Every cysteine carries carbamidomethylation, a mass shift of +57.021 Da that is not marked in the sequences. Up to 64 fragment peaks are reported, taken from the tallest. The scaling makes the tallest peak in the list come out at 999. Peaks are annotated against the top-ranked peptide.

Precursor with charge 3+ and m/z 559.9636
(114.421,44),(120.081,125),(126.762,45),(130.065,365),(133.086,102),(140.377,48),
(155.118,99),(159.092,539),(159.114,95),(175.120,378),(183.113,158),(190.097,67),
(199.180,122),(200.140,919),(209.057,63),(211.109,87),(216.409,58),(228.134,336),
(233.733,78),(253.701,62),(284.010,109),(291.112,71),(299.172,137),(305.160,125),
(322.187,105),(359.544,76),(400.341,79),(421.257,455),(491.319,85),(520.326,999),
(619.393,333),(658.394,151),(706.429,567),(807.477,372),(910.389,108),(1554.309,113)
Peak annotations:
175.120	y1
322.187	y2
421.257	y3
520.326	y4
619.393	y5
706.429	y6
807.477	y7
228.134	b2
299.172	b3
305.160	y2-17
211.109	b2-17
200.140	a2
120.081	immonium F
159.092	immonium W
Assignment: NLAAEWWTSVVVFR
Assignment confidence: 0.99
Other possibilities: none
Modifications: none; Chemical formula: C80H116N20O20; Calculated monoisotopic mass: 1676.8675 Da; Precursor mass error: +0.9 ppm; Share of listed intensity explained: 71%; From protein: DNA polymerase subunit gamma-2 (POLG2, Q9UHN1); Protein positions: 109-122; Species: Homo sapiens; Measured neutral mass: 1676.869 Da; Order taken from the database: N1-L2, A4-W7

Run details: The sample was obtained from Homo sapiens. The protein sample was treated with trypsin for digestion. Frag. method: HCD.